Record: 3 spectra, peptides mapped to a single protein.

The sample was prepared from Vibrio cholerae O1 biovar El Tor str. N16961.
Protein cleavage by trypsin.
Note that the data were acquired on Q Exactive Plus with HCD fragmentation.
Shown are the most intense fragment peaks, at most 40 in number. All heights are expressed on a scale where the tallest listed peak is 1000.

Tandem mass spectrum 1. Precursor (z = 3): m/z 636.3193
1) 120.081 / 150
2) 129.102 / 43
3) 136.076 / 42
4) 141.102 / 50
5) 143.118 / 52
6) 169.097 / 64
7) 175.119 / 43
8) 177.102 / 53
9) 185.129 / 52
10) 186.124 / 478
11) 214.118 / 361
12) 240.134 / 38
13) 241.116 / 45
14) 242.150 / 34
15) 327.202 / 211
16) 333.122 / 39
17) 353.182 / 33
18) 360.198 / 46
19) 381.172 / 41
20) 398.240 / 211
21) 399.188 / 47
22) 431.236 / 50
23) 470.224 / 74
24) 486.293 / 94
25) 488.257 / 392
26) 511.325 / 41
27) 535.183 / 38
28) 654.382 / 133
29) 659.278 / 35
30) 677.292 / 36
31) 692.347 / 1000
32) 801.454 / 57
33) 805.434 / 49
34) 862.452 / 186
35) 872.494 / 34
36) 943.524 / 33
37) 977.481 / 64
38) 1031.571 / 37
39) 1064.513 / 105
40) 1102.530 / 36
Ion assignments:
175.119 y1 +R
360.198 y3 +NA
431.236 y4 +A
488.257 y5 +G
692.347 y7 +GF
805.434 y8 +I
862.452 y9 +G
977.481 y10 +D
1064.513 y11 +S
214.118 b2 +NV
327.202 b3 +I
398.240 b4 +A
511.325 b5 +I
1102.530 b12
186.124 a2
185.129 int. IA
242.150 int. AIG
333.122 int. GAGM[Oxidation]
120.081 immonium F
Putative peptide: NVIAIGAGM[Oxidation]SDGIGFGANAR
Estimated probability: 99%
Also possible: -

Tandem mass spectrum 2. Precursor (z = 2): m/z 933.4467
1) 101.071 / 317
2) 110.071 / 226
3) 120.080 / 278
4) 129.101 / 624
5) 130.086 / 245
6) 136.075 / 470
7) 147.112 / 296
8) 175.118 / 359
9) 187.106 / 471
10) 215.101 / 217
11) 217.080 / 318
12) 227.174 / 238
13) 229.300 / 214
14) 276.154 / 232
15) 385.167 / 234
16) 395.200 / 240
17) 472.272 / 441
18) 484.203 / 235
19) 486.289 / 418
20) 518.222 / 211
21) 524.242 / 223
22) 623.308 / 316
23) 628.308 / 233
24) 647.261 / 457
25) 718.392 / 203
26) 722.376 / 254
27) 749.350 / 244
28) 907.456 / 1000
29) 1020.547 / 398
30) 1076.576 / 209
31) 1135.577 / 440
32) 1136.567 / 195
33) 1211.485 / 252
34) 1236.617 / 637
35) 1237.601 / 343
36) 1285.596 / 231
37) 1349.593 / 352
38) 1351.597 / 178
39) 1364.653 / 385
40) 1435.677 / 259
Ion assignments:
175.118 y1 +R
395.200 y3 +GY
524.242 y4 +E
623.308 y5 +V
722.376 y6 +V
907.456 y8 +GQ
1020.547 y9 +I
1135.577 y10 +D
1236.617 y11 +T
1364.653 y12 +Q
215.101 b2 +DV
484.203 b5-H2O
187.106 a2
217.080 int. DT
101.071 immonium Q
136.075 immonium Y
Putative peptide: DVDTAQTDIGQVVEGYR
Estimated probability: 99%
Also possible: -

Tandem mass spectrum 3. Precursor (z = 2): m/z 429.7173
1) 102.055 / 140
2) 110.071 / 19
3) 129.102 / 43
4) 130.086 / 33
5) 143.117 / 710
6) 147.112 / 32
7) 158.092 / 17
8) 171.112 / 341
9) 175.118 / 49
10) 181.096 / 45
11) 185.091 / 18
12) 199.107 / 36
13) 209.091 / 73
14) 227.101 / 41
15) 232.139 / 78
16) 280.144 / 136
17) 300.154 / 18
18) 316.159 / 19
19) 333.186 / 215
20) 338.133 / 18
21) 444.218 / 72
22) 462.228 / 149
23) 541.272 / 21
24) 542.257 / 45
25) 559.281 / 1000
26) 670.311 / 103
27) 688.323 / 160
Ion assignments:
175.118 y1 +R
232.139 y2 +G
333.186 y3 +T
462.228 y4 +E
559.281 y5 +P
280.144 y5^2
688.323 y6 +E
171.112 b2 +GL
300.154 b3 +E
158.092 y1-NH3
316.159 y3-NH3
444.218 y4-H2O
541.272 y5-H2O
542.257 y5-NH3
670.311 y6-H2O
143.117 a2
199.107 int. EP-CO
209.091 int. EP-H2O
227.101 int. EP
102.055 immonium E
Putative peptide: GLEPETGR
Estimated probability: 99%
Also possible: -

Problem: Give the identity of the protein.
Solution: Glycerol-3-phosphate dehydrogenase [NAD(P)+] (gpsA, Q9KNT0).

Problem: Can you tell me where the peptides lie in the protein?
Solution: GLEPETGR (119-126), NVIAIGAGMSDGIGFGANAR (204-223), DVDTAQTDIGQVVEGYR (280-296).

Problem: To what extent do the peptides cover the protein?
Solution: 45 of 344 residues (13%).